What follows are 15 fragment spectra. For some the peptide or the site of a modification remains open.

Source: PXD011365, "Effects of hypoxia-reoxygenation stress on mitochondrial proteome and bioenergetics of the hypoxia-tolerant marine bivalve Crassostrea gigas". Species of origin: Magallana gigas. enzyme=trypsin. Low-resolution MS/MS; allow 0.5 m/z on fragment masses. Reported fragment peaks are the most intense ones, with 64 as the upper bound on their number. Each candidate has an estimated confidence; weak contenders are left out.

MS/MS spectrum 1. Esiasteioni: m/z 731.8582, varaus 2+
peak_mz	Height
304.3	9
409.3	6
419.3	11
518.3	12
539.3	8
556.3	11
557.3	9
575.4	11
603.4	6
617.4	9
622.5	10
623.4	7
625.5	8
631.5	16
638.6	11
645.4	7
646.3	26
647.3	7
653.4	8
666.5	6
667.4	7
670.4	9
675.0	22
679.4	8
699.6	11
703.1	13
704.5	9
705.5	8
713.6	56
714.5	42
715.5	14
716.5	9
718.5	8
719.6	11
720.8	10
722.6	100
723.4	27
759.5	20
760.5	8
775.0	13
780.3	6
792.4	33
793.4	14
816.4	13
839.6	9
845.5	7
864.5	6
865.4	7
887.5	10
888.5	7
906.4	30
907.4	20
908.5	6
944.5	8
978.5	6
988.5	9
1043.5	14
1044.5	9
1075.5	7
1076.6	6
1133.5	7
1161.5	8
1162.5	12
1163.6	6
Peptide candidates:
1. GEISSTQIQVDER at M+1 (confidence 90%)
Elemental formula: C59H100N18O25
Protein match: Dehydrogenase/reductase SDR family protein 7-like (A0A8W8I5H9)
Peak identities: 722.6 [parent-H2O++]; 646.3 [y5+]; 759.5 [y6+]; 1043.5 [b10+]; 816.4 [b8+]; 703.1 [y12++ or b7+]; 1162.5 [y10+]; 518.3 [y4+]; 575.4 [b6+]; 419.3 [y3+]; 638.6 [y11++]; 887.5 [y7+]; 1044.5 [b10+ M+1]; 304.3 [y2+]; 988.5 [y8+]; 944.5 [b9+]; 760.5 [y6+ M+1]; 1075.5 [y9+]; 647.3 [y5+ M+1]; 888.5 [y7+ M+1]; 1163.6 [y10+ M+1]; 1076.6 [y9+ M+1]

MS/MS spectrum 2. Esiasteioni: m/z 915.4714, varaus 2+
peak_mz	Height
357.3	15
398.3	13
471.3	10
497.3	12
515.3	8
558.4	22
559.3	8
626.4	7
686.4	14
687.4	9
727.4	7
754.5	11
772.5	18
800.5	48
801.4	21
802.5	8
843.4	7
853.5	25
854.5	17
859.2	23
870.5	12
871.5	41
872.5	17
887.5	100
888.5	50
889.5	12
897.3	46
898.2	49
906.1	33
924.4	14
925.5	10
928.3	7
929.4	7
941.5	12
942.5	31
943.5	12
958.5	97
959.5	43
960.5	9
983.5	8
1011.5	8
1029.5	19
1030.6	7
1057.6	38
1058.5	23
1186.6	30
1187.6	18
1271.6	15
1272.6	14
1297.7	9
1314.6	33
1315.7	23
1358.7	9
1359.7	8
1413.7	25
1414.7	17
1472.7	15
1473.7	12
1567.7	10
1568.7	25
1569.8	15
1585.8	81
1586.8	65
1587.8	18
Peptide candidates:
1. SQTVVQEVASNQSNLPK at M+1 (confidence 95%)
Elemental formula: C76H129N23O29
Protein match: Chaperone activity of bc1 complex-like, mitochondrial (CGI_10013295, K1Q3G8)
Peak identities: 887.5 [y8+]; 958.5 [y9+]; 1585.8 [b15+]; 1586.8 [b15+ M+1]; 888.5 [y8+ M+1]; 800.5 [y7+]; 959.5 [y9+ M+1]; 871.5 [b8+]; 1057.6 [y10+]; 906.1 [parent-H2O++]; 1314.6 [y12+]; 942.5 [b9+]; 1186.6 [y11+]; 1568.7 [b15-NH3+]; 853.5 [b8-H2O+]; 1413.7 [y13+]; 1058.5 [y10+ M+1]; 1315.7 [y12+ M+1]; 558.4 [y5+]; 801.4 [y7+ M+1]; 1029.5 [b10+]; 1187.6 [y11+ M+1]; 772.5 [b7+]; 1414.7 [y13+ M+1]; 872.5 [b8+ M+1]; 1569.8 [b15-NH3+ M+1]; 357.3 [y3+]; 1271.6 [b12+]; 1472.7 [b14+]; 924.4 [b9-H2O+]; 686.4 [y6+]; 1272.6 [b12+ M+1]; 398.3 [b4-H2O+]; 941.5 [y9-NH3+]; 943.5 [b9+ M+1]; 870.5 [y8-NH3+]; 1473.7 [b14+ M+1]; 497.3 [b5-H2O+]; 754.5 [b7-H2O+]; 1567.7 [b15-H2O+]; 471.3 [y4+]; 1358.7 [b13+]; 1297.7 [y12-NH3+]; 1011.5 [b10-H2O+]; 1359.7 [b13+ M+1]; 515.3 [b5+]; 559.3 [y5+ M+1]; 1030.6 [b10+ M+1]; 626.4 [b6-NH3+]; 843.4 [a8+]

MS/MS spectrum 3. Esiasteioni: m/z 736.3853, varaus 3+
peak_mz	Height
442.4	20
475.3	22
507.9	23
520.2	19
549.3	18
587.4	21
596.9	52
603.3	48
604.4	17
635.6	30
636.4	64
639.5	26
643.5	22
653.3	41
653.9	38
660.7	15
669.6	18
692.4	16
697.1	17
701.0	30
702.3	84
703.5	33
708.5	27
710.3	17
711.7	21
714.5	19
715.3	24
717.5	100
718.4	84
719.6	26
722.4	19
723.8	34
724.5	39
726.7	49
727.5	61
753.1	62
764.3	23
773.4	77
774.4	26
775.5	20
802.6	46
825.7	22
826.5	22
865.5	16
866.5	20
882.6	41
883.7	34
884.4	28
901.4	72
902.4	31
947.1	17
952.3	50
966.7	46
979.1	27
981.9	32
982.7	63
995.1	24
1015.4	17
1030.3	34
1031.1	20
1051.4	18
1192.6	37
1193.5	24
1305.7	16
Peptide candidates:
1. LEAELTTHEPAIQAVQEAGAK at M+1 (confidence 99%)
Elemental formula: C95H156N26O34
Peak identities: 717.5 [b13++]; 702.3 [y7+]; 773.4 [y8+]; 901.4 [y9+]; 982.7 [y19++]; 753.1 [b14++]; 596.9 [b11++]; 603.3 [y6+]; 802.6 [b15++]; 966.7 [b18++]; 653.3 [b12++]; 882.6 [y17++]; 1192.6 [b11+]; 703.5 [y7+ M+1]; 902.4 [y9+ M+1]; 884.4 [y9-NH3+]; 708.5 [b13-H2O++]; 774.4 [y8+ M+1]; 995.1 [b19++]; 1193.5 [b11+ M+1]; 507.9 [y10++]; 475.3 [y5+]; 866.5 [b16++]; 947.1 [y18++]; 604.4 [y6+ M+1]; 1305.7 [b12+]

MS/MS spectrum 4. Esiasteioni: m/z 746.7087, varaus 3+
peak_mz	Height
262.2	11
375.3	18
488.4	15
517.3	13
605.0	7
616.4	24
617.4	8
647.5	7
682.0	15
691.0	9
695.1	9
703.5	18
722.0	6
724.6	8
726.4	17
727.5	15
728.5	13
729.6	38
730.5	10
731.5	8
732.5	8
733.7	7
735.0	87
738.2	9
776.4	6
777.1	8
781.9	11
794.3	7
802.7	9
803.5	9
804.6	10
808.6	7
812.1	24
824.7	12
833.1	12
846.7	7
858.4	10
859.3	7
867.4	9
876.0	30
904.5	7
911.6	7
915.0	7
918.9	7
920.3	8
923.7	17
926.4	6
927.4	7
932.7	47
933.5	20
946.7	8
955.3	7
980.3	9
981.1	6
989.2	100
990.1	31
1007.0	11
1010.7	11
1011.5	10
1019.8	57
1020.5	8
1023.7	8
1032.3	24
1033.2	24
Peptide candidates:
1. SVEDE[Methyl]IDKTFDSLEQIISR (confidence 45%)
2. SVE[Methyl]DEIDKTFDSLEQIISR (confidence 20%)
3. SVED[Methyl]EIDKTFDSLEQIISR (confidence 10%)
The doubt is over which residue is modified.
Peak identities, taking the likeliest candidate: 989.2 [b17++]; 932.7 [b16++]; 876.0 [b15++]; 812.1 [b14++]; 616.4 [y5+]; 375.3 [y3+]; 923.7 [b16-H2O++]; 682.0 [b12-H2O++]; 488.4 [y4+]; 833.1 [y14++]; 262.2 [y2+]; 858.4 [y7+]; 691.0 [b12++]; 617.4 [y5+ M+1]; 1023.7 [b18-H2O++]; 647.5 [b11++]; 927.4 [y8-H2O+]; 904.5 [y15++]; 859.3 [y7+ M+1]; 776.4 [y13++]

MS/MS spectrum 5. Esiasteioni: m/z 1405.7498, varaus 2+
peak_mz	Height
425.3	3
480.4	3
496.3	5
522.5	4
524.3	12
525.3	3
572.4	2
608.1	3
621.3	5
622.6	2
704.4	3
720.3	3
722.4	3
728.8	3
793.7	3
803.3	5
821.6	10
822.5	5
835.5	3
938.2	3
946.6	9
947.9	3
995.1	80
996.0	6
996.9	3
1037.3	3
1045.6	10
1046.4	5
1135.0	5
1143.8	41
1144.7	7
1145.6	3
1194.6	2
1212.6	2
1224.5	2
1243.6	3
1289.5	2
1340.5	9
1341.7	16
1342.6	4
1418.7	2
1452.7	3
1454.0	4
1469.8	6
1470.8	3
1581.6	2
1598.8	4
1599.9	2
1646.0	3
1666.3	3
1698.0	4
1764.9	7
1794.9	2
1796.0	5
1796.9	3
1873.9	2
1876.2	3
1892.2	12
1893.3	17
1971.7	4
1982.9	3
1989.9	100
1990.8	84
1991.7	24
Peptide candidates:
1. VPEVVPVTPPPVEEPVVSEEQ[Deamidated]PATGVK (confidence 75%)
2. VPEVVPVTPPPVEEPVVSEEQPATGVK at M+1 (confidence 15%)
The extra dalton could be deamidation or an isotope peak.
Peak identities, taking the likeliest candidate: 1989.9 [y19+]; 1990.8 [y19+ M+1]; 995.1 [y19++]; 1143.8 [y22++]; 1341.7 [y13+]; 524.3 [b5+]; 821.6 [b8+]; 1764.9 [b17+]; 1469.8 [b14+]; 1796.0 [y17+]; 621.3 [b6+]; 496.3 [a5+]; 822.5 [b8+ M+1]; 1046.4 [y10+]; 803.3 [b8-H2O+]; 1342.6 [y13+ M+1]; 425.3 [b4+]; 1452.7 [y14-H2O+]; 525.3 [b5+ M+1]; 1796.9 [y17+ M+1]; 720.3 [b7+]; 1194.6 [b12-NH3+]; 572.4 [y6+]

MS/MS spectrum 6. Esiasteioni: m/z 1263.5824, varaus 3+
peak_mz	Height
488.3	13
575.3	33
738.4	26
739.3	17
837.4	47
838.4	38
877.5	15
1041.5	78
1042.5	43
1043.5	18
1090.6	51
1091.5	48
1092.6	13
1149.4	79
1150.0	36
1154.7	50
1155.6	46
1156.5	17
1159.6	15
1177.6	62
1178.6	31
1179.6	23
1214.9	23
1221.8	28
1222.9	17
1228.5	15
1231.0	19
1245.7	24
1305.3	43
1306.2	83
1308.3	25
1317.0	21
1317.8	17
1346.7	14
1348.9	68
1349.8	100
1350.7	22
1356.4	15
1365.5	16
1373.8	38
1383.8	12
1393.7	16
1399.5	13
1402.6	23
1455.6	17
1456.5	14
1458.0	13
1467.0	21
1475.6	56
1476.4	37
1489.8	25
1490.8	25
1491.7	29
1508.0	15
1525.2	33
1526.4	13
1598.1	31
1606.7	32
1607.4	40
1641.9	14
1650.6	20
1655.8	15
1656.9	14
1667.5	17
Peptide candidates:
1. DKIVYEEGGVSPAGSPSQEN[Deamidated]DDEEVLGFVYSPDEK at M+2 (confidence 70%)
2. DKIVYEEGGVSPAGSPSQ[Deamidated]ENDDEEVLGFVYSPDEK at M+2 (confidence 15%)
Peak identities, taking the likeliest candidate: 1149.4 [y20++]; 1041.5 [y9+]; 1177.6 [b11+]; 1475.6 [b28++]; 1090.6 [b10+]; 1154.7 [y10+]; 837.4 [y7+]; 1042.5 [y9+ M+1]; 1373.8 [b26++]; 1525.2 [b29++]; 575.3 [y5+]; 1606.7 [b30++]; 1178.6 [b11+ M+1]; 1221.8 [y22++]; 738.4 [y6+]; 1489.8 [b15+]; 1308.3 [b25-H2O++]; 1490.8 [b15+ M+1]; 1317.0 [b25++]; 1650.6 [b31++]; 1455.6 [y28++]; 877.5 [b7+]; 1159.6 [b11-H2O+]; 1655.8 [b17-H2O+]; 1656.9 [b17-H2O+ M+1]; 488.3 [y4+]

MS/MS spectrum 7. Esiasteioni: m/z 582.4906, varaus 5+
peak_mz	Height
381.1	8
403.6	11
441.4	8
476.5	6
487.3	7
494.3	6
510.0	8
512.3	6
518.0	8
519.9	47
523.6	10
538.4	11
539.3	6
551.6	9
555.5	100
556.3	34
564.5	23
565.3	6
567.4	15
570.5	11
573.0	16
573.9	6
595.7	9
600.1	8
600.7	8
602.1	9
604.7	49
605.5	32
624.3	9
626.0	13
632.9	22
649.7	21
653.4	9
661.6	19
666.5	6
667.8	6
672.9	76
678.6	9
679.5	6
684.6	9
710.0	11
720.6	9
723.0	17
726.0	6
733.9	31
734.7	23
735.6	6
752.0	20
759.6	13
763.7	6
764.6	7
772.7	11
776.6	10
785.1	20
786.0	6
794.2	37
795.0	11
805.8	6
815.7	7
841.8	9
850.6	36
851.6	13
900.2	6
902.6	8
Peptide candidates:
1. GYC[Carbamidomethyl]LGPTHEEIVTELVASQLNFHHR at M+1 (confidence 98%)
Elemental formula: C128H195N37O39S
Peak identities: 555.5 [y9++]; 604.7 [y10++]; 519.9 [y8++]; 794.2 [b14++]; 850.6 [b15++]; 776.6 [y13++]; 720.6 [y18+++ or b13-H2O++]; 381.1 [b3+]; 900.2 [b16++]; 726.0 [y12++]; 494.3 [b4+]

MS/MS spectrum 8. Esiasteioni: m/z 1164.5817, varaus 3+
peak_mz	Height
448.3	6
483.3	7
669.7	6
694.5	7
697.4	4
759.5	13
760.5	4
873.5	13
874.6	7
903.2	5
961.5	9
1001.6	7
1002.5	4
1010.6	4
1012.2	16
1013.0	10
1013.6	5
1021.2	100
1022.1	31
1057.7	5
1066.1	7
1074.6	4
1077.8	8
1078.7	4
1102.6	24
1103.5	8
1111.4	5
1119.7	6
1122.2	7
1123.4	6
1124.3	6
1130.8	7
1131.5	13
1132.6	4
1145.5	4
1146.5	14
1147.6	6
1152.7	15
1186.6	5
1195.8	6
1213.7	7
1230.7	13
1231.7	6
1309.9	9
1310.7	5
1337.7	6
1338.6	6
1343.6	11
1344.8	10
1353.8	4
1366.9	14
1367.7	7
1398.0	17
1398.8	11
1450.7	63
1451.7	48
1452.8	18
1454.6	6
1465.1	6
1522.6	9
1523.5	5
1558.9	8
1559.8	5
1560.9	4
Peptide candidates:
1. TPLEQQPREEEIPQEQSQLQTQNPVDTSLK at M+1 (confidence 45%)
2. TPLEQQPREEEIPQEQSQ[Deamidated]LQTQNPVDTSLK (confidence 10%)
3. TPLEQ[Deamidated]QPREEEIPQEQSQLQTQNPVDTSLK (confidence 10%)
4. TPLEQQ[Deamidated]PREEEIPQEQSQLQTQNPVDTSLK (confidence 10%)
The extra dalton could be deamidation or an isotope peak.
Peak identities, taking the likeliest candidate: 1021.2 [y18++]; 1450.7 [b12+]; 1451.7 [b12+ M+1]; 1102.6 [y10+]; 1398.0 [y24++]; 1366.9 [b23++]; 1230.7 [y11+]; 873.5 [y8+]; 759.5 [y7+]; 1131.5 [b19++]; 1343.6 [y12+]; 1344.8 [y12+ M+1]; 1309.9 [b22++]; 1522.6 [b26++]; 1558.9 [y14+]; 1077.8 [y19++]; 1103.5 [y10+ M+1]; 874.6 [y8+ M+1]; 1231.7 [y11+ M+1]; 448.3 [y4+]; 1338.6 [b11+ M+1]; 1337.7 [b11+]; 1559.8 [y14+ M+1]; 760.5 [y7+ M+1]; 1010.6 [b17++]; 697.4 [b6+]; 1074.6 [b18++]

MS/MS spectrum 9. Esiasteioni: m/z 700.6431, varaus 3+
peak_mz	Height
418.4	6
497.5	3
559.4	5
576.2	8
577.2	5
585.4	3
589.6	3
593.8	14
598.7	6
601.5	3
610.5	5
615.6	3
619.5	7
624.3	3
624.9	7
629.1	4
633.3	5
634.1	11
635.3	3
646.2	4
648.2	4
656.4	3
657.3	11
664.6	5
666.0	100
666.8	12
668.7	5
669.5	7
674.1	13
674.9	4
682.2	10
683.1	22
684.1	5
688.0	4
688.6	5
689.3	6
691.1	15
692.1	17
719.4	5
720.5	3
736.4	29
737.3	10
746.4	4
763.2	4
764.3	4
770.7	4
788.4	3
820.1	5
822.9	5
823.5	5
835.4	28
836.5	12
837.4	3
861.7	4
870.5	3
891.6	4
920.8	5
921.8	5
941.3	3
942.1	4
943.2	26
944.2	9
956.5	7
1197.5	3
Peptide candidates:
1. EKNNN[Deamidated]YSADDIVC[Carbamidomethyl]QETAK (confidence 35%)
2. EKNN[Deamidated]NYSADDIVC[Carbamidomethyl]QETAK (confidence 30%)
3. EKN[Deamidated]NNYSADDIVC[Carbamidomethyl]QETAK (confidence 30%)
The doubt is over which residue is modified.
Protein match: Mitochondria-eating protein C-terminal domain-containing protein (A0A8W8KSA7)
Peak identities, taking the likeliest candidate: 736.4 [y6+]; 835.4 [y7+]; 683.1 [b12++]; 674.1 [b12-H2O++]; 836.5 [y7+ M+1]; 737.3 [y6+ M+1]; 576.2 [y5+]; 633.3 [b11++]; 942.1 [b16++]

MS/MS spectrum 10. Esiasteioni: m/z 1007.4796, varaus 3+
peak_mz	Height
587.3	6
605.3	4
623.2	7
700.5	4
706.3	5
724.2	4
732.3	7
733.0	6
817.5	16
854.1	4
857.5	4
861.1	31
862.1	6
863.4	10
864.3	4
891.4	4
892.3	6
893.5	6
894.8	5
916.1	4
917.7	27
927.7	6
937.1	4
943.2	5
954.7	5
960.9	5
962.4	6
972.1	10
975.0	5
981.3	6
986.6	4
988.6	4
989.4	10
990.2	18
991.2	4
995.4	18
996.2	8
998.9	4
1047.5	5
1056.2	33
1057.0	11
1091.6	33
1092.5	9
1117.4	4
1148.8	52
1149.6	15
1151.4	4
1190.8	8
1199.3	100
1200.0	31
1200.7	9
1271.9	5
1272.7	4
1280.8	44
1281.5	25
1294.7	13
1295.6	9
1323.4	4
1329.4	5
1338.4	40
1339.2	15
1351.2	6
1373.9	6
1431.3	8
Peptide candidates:
1. GTDADYTNANYISGLDEEKVYIASQGPK at M+1 (confidence 99%)
Elemental formula: C131H199N33O49
Peak identities: 1199.3 [y22++]; 1148.8 [y21++]; 1280.8 [y23++]; 1338.4 [y24++]; 1091.6 [y20++]; 1056.2 [y19++]; 861.1 [y16++]; 917.7 [y17++]; 1281.5 [b12-H2O+]; 990.2 [y18-H2O++]; 995.4 [a10+]; 817.5 [y15++]; 863.4 [y8+]; 1431.3 [y26++]; 623.2 [b6+]; 962.4 [y9+]; 1373.9 [y25++]; 587.3 [y6+]; 706.3 [b7-H2O+]; 605.3 [b6-H2O+]; 700.5 [y7+]; 891.4 [b9-H2O+]; 864.3 [y8+ M+1]; 724.2 [b7+]

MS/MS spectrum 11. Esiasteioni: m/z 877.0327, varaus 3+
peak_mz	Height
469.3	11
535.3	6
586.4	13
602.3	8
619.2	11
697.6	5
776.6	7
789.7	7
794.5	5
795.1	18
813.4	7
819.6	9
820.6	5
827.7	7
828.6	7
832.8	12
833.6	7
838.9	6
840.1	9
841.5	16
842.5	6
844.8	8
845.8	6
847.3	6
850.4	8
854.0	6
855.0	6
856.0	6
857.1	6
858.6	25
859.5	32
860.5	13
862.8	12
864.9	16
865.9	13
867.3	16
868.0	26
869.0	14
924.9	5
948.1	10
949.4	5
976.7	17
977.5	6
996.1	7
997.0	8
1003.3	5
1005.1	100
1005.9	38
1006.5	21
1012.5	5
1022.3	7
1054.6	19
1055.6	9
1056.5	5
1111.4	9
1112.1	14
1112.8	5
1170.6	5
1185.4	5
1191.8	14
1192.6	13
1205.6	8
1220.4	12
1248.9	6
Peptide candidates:
1. MNC[Carbamidomethyl]NVGGEQSNNHYYC[Carbamidomethyl]IPNAER at M+2 (confidence 70%)
2. MNC[Carbamidomethyl]NVGGEQSN[Deamidated]NHYYC[Carbamidomethyl]IPNAER at M+1 (confidence 15%)
The extra dalton could be deamidation or an isotope peak.
Protein match: Uncharacterized protein (A0A8W8IM52)
Peak identities, taking the likeliest candidate: 1005.1 [y17++]; 859.5 [y7+]; 1054.6 [y18++]; 976.7 [y16++]; 841.5 [y7-H2O+]; 1191.8 [y20++]; 586.4 [y5+]; 860.5 [y7+ M+1]; 619.2 [b5+]; 948.1 [y15++]; 1111.4 [y19++]; 819.6 [y13++]; 602.3 [b5-NH3+]; 1248.9 [y21++]

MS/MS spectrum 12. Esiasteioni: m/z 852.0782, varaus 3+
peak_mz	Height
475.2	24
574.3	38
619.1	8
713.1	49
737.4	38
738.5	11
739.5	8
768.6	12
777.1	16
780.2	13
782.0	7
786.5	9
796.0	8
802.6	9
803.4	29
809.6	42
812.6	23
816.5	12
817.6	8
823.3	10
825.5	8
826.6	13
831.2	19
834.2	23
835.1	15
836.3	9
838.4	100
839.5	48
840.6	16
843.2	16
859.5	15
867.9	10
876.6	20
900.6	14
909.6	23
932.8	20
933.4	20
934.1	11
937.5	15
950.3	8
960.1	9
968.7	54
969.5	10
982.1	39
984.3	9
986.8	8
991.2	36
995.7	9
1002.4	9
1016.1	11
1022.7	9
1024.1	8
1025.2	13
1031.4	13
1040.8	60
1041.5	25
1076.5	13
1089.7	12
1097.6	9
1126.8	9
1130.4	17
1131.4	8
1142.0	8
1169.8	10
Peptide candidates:
1. DTC[Carbamidomethyl]EIAIQAQPDKFVTYVN[Deamidated]GQR (confidence 80%)
2. DTC[Carbamidomethyl]EIAIQAQPDKFVTYVNGQ[Deamidated]R (confidence 15%)
The doubt is over which residue is modified.
Peak identities, taking the likeliest candidate: 838.4 [y7+]; 1040.8 [b18++]; 968.7 [y17++]; 713.1 [y12++]; 839.5 [y7+ M+1]; 809.6 [b14++]; 982.1 [b17-H2O++]; 574.3 [y5+]; 737.4 [y6+]; 991.2 [b17++]; 803.4 [b7+]; 475.2 [y4+]; 812.6 [y14++]; 909.6 [b16++]; 933.4 [y16++]; 876.6 [y15++]; 777.1 [y13++]; 937.5 [y8+]; 1025.2 [y18++]; 1089.7 [y19++]; 738.5 [y6+ M+1]; 1169.8 [y20++]; 1002.4 [b9+]; 619.1 [b5+]

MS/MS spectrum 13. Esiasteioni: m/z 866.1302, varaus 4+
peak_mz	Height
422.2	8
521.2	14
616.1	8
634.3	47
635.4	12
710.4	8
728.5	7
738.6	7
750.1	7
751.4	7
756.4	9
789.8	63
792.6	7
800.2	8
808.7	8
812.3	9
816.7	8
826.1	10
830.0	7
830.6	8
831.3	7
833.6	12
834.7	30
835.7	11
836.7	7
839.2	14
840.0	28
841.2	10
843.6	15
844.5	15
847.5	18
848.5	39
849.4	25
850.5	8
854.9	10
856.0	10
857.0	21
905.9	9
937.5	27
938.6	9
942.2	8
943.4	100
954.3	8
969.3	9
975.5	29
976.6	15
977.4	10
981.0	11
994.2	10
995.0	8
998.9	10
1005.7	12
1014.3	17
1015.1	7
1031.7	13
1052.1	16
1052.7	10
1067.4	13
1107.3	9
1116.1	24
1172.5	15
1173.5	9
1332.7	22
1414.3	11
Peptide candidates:
1. NKDTQDSNYQTC[Carbamidomethyl]QMC[Carbamidomethyl]LDQPSGQNILVC[Carbamidomethyl]SR at M+1 (confidence 75%)
Peak identities: 634.3 [y5+]; 1116.1 [b18++]; 1052.1 [b17++]; 844.5 [y7-NH3+]; 521.2 [y4+]; 635.4 [y5+ M+1]; 1414.3 [b24++]; 422.2 [y3+]; 792.6 [b13++]

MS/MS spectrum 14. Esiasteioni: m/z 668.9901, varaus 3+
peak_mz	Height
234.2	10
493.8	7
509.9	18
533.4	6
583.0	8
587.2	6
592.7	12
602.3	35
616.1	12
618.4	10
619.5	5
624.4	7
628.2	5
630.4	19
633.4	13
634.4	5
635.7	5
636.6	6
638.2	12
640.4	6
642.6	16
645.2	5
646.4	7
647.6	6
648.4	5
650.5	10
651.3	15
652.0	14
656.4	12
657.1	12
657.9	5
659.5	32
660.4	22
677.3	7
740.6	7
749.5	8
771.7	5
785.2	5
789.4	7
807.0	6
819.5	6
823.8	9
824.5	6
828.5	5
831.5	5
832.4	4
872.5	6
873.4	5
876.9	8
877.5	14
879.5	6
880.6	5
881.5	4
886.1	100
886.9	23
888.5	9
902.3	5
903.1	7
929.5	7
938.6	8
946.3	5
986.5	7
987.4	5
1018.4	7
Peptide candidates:
1. DLYDHTKLPEDEKADSK at M+1 (confidence 99%)
Elemental formula: C86H134N22O33
Peak identities: 886.1 [b15++]; 630.4 [y11++ or y16+++]; 509.9 [y9++]; 592.7 [y15+++]; 234.2 [y2+]; 888.5 [y15++]; 749.5 [y13++]; 986.5 [b8+]; 677.3 [y6+]; 493.8 [b8++]; 1018.4 [y9+]; 929.5 [b16++]; 807.0 [y14++]; 828.5 [b14++]; 987.4 [b8+ M+1]

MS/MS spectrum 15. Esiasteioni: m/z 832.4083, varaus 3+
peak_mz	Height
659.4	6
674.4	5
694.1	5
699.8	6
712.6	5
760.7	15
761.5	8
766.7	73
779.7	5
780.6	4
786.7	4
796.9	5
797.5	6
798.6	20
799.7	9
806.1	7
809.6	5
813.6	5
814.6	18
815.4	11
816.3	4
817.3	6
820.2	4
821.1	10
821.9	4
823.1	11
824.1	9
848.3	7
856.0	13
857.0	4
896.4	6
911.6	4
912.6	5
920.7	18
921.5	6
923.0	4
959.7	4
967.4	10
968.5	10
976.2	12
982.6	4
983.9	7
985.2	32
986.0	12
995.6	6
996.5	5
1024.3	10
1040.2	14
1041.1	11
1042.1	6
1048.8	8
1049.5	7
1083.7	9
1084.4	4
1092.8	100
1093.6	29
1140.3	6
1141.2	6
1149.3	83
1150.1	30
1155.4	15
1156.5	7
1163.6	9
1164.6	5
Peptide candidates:
1. VVISQEEN[Deamidated]GDDIDHDALLAEAIK (confidence 65%)
Peak identities: 1092.8 [y20++]; 1149.3 [y21++]; 766.7 [y21+++]; 985.2 [y18++]; 798.6 [y15++]; 920.7 [y17++]; 856.0 [y16++]